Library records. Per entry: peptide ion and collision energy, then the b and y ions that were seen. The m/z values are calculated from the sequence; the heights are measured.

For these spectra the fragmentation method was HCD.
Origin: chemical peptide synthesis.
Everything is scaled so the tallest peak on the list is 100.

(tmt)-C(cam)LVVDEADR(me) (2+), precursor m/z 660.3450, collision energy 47
(189.135,100) <y1>
(304.162,4) <y2>
(375.199,15) <y3>
(390.201,66) <b1>
(503.285,40) <b2>
(504.241,30) <y4>
(602.353,28) <b3>
(619.268,4) <y5>
(701.422,7) <b4>
(816.449,19) <b5>
(930.489,3) <y8>
(945.491,3) <b6>

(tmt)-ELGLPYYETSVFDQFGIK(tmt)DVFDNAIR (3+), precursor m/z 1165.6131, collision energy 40
(175.119,20) <y1>
(288.203,2) <y2>
(359.213,43) <b1>
(472.297,26) <b2>
(473.283,62) <y4>
(529.318,100) <b3>
(588.310,5) <y5>
(642.402,78) <b4>
(653.869,3) <y9++>
(710.411,1) <y10++>
(735.378,7) <y6>
(738.922,6) <y11++>
(739.455,6) <b5>
(812.456,4) <y12++>
(834.447,35) <y7>
(876.486,9) <y13++>
(902.518,29) <b6>
(933.999,1) <y14++>
(949.474,9) <y8>
(1007.533,2) <y15++>
(1065.582,8) <b7>
(1100.584,1) <y17++>
(1194.624,6) <b8>
(1295.672,2) <b9>
(1306.732,5) <y9>
(1382.704,2) <b10>
(1419.816,2) <y10>
(1476.837,7) <y11>
(1623.906,3) <y12>
(1751.964,2) <y13>

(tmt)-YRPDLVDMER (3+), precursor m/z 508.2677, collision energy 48
(175.119,86) <y1>
(275.171,11) <b2++>
(304.162,9) <y2>
(323.697,3) <b3++>
(381.211,100) <b4++>
(393.234,21) <b1>
(435.202,58) <y3>
(437.753,10) <b5++>
(487.287,7) <b6++>
(544.801,32) <b7++>
(549.335,2) <b2>
(550.229,22) <y4>
(646.387,2) <b3>
(649.297,12) <y5>
(761.414,8) <b4>
(762.381,16) <y6>
(874.498,2) <b5>
(877.408,5) <y7>
(974.461,7) <y8>
(1088.594,2) <b7>

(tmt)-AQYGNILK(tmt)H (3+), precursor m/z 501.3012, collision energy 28
(156.077,100) <y1>
(257.171,9) <y2++>
(301.207,4) <b1>
(313.713,13) <y3++>
(370.255,6) <y4++>
(427.276,3) <y5++>
(429.266,24) <b2>
(513.335,72) <y2>
(592.329,12) <b3>
(626.419,43) <y3>
(649.351,24) <b4>
(673.913,91) <b8++>
(739.503,6) <y4>
(763.394,91) <b5>
(853.546,2) <y5>
(876.478,34) <b6>
(910.567,3) <y6>
(989.562,6) <b7>

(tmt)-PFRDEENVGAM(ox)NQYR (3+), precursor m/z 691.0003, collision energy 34
(175.119,73) <y1>
(315.700,9) <b3++>
(338.182,18) <y2>
(373.213,64) <b4++>
(437.735,36) <b5++>
(474.291,9) <b2>
(502.256,45) <b6++>
(559.277,100) <b7++>
(580.284,27) <y4>
(608.812,45) <b8++>
(637.322,64) <b9++>
(672.841,73) <b10++>
(746.359,9) <b11++>
(855.378,27) <y7>
(1117.548,9) <b7>

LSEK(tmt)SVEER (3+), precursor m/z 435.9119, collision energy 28
(175.119,11) <y1>
(201.123,12) <b2>
(304.162,12) <y2>
(344.216,4) <b4++>
(433.204,27) <y3>
(488.785,23) <y6++>
(532.273,9) <y4>
(553.306,60) <y7++>
(596.822,100) <y8++>
(619.305,24) <y5>

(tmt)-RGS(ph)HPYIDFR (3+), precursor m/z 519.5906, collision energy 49
(175.119,30) <y1>
(193.639,12) <b1++>
(222.150,7) <b2++>
(322.187,100) <y2>
(386.271,8) <b1>
(437.214,3) <y3>
(443.293,4) <b2>
(550.298,4) <y4>
(713.362,8) <y5>
(810.414,5) <y6>

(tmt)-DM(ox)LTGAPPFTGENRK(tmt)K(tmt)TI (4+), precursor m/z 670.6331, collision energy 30
(406.608,4) <y6+++>
(492.233,4) <b2>
(583.686,8) <y11+++>
(605.317,3) <b3>
(609.408,1) <y6++>
(616.037,100) <y12+++>
(639.716,3) <y13+++>
(658.723,4) <y14+++>
(692.405,1) <y15+++>
(702.440,2) <y8++>
(706.364,1) <b4>
(752.964,3) <y9++>
(763.386,10) <b5>
(826.498,3) <y10++>
(834.423,17) <b6>
(875.025,22) <y11++>
(923.551,16) <y12++>
(987.580,3) <y14++>

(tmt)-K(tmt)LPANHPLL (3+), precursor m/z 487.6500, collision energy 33
(245.186,7) <y2>
(294.218,2) <b1++>
(342.239,20) <y3>
(350.760,5) <b2++>
(434.805,7) <b4++>
(491.826,86) <b5++>
(560.356,100) <b6++>
(587.428,2) <b1>
(700.512,3) <b2>
(761.430,1) <y7>
(868.602,1) <b4>
(982.645,11) <b5>

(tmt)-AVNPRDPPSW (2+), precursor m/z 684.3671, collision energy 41
(205.097,7) <y1>
(292.129,20) <y2>
(301.207,45) <b1>
(384.240,22) <b5++>
(389.182,31) <y3>
(400.276,39) <b2>
(441.753,79) <b6++>
(486.235,79) <y4>
(490.280,3) <b7++>
(514.319,100) <b3>
(538.806,4) <b8++>
(601.262,2) <y5>
(611.371,7) <b4>
(767.473,5) <b5>
(854.416,18) <y7>
(882.500,16) <b6>
(968.458,8) <y8>
(1067.527,9) <y9>

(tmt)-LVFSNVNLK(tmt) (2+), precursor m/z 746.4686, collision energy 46
(343.254,100) <b1>
(376.276,29) <y1>
(442.323,49) <b2>
(489.360,14) <y2>
(589.391,20) <b3>
(603.403,14) <y3>
(676.423,15) <b4>
(702.471,4) <y4>
(790.466,18) <b5>
(816.514,3) <y5>
(889.534,4) <b6>
(903.546,3) <y6>
(1003.577,4) <b7>
(1050.615,2) <y7>

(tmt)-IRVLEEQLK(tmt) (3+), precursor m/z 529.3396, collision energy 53
(250.181,80) <b2++>
(299.716,9) <b3++>
(343.254,94) <b1>
(356.258,6) <b4++>
(376.276,100) <y1>
(420.779,20) <b5++>
(485.300,9) <b6++>
(489.360,34) <y2>
(499.355,29) <b2>
(549.329,3) <b7++>
(598.424,9) <b3>
(617.418,6) <y3>
(711.508,9) <b4>
(746.461,3) <y4>
(840.550,20) <b5>
(969.593,14) <b6>